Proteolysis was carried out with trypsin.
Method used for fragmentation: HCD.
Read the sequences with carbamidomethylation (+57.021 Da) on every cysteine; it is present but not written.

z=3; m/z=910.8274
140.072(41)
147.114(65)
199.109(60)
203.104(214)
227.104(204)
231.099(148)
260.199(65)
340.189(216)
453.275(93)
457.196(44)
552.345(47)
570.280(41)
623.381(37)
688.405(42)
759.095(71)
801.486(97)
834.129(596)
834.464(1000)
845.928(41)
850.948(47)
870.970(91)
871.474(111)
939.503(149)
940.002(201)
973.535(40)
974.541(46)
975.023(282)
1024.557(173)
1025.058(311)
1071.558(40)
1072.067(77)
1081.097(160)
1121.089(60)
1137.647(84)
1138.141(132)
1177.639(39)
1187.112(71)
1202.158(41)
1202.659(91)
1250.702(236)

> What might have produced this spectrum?
TEPELLVAHAYTRYLGDLSGGQVLK (confident)

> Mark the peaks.
147.114 [y1]; 203.104 [a2]; 231.099 [b2]; 260.199 [y2]; 340.189 [internal PEL]; 453.275 [internal PELL]; 457.196 [b4]; 552.345 [internal PELLV]; 570.280 [b5]; 623.381 [internal PELLVA]; 688.405 [y7]; 801.486 [y8]; 834.129 [y23³⁺]; 834.464 [y23³⁺ isotope]; 870.970 [y16²⁺]; 871.474 [y16²⁺ isotope]; 939.503 [y17²⁺]; 940.002 [y17²⁺ isotope]; 973.535 [y10]; 974.541 [y10 isotope]; 975.023 [y18²⁺]; 1024.557 [y19²⁺]; 1025.058 [y19²⁺ isotope]; 1081.097 [y20²⁺]; 1137.647 [y21²⁺]; 1138.141 [y21²⁺ isotope]; 1202.158 [y22²⁺]; 1202.659 [y22²⁺ isotope]; 1250.702 [y23²⁺]